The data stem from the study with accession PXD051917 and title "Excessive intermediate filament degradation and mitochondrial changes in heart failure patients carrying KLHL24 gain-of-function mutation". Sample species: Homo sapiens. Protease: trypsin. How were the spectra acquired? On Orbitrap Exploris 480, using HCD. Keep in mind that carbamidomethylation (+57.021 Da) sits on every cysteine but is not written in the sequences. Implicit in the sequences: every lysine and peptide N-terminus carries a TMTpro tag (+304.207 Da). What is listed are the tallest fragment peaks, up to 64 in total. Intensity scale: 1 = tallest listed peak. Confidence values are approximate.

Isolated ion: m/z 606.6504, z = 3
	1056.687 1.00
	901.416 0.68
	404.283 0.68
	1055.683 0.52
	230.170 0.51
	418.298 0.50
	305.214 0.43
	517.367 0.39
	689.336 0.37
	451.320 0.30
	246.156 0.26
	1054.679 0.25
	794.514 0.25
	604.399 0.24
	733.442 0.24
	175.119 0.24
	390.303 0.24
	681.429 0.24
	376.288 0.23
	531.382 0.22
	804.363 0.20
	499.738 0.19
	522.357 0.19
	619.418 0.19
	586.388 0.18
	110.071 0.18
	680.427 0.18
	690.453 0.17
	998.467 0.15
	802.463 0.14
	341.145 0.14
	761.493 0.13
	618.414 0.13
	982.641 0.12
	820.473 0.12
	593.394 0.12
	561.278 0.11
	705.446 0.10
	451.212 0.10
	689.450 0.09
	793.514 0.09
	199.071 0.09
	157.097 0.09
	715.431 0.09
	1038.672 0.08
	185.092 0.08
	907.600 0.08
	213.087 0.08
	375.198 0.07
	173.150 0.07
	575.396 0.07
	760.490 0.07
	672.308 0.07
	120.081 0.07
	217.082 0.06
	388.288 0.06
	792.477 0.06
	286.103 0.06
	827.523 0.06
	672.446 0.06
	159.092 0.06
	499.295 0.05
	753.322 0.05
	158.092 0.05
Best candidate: VISESPPDQWEAR, firm, 99%
Modified residues: only the fixed ones
Theoretical neutral mass: 1816.9280 Da
Cleavages seen: 12 of 12
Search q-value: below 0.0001
Protein match: Stalled ribosome sensor GCN1 (GCN1, Q92616)
Residues: 1222-1234
Organism: Homo sapiens
Order taken from the database: none
Ion assignments: 175.119 y1, 246.156 y2, 375.198 y3, 561.278 y4, 689.336 y5, 804.363 y6, 901.416 y7, 451.212 y7^2, 998.467 y8, 499.738 y8^2, 404.283 b1, 517.367 b2, 604.399 b3, 733.442 b4, 820.473 b5, 158.092 y1-NH3, 672.308 y5-NH3, 586.388 b3-H2O, 715.431 b4-H2O, 802.463 b5-H2O, 376.288 a1, 705.446 a4, 792.477 a5, 341.145 internal PDQ, 753.322 internal PPDQWE, 159.092 imm. W, 305.214 cleaved tag